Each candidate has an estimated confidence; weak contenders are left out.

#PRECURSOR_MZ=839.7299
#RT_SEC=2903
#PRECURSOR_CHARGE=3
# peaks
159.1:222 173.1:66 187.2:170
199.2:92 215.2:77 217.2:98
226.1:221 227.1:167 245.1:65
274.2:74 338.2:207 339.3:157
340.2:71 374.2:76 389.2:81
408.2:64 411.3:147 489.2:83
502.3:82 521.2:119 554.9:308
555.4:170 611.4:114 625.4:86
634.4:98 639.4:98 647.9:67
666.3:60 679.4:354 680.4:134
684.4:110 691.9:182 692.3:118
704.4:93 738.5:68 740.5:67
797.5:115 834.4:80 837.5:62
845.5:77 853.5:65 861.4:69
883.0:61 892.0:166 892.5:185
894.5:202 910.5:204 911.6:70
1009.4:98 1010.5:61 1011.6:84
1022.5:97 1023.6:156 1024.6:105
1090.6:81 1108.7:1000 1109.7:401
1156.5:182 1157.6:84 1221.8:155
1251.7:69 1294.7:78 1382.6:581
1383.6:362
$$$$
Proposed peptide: IMEFIYPQIPEFDSQPEDYR
Probability: 99%
Mods: none; Elemental formula: C116H165N25O36S; Calculated monoisotopic mass: 2516.1570 Da; Error: +4.3 ppm; Residues the ladder does not order: I1-M2, I5-Y6, P7-Q8, P10-E11, D13-Q15, P16-D18, Y19-R20
Ion assignments:
217.2: a2
245.1: b2
338.2: y2
374.2: b3
521.2: b4
634.4: b5 or y10-H2O++
679.4: y5
680.4: y5 iso1
691.9: y11++
797.5: b6
894.5: y7 or b7
1009.4: y8
1010.5: y8 iso1
1022.5: b8
1090.6: b18++
1156.5: y9
1157.6: y9 iso1
1382.6: y11
1383.6: y11 iso1

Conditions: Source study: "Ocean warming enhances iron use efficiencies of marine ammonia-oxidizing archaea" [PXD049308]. The origin of the sample is Nitrosopumilus maritimus SCM1. Recorded for this sample: strain: SCM1; material: whole cells; medium: trace metal clean medium with 1 mM ammonia. Proteins were cut into peptides with trypsin. The instrument used was Orbitrap Fusion. Fragment masses are of low resolution, good to about 0.5 m/z.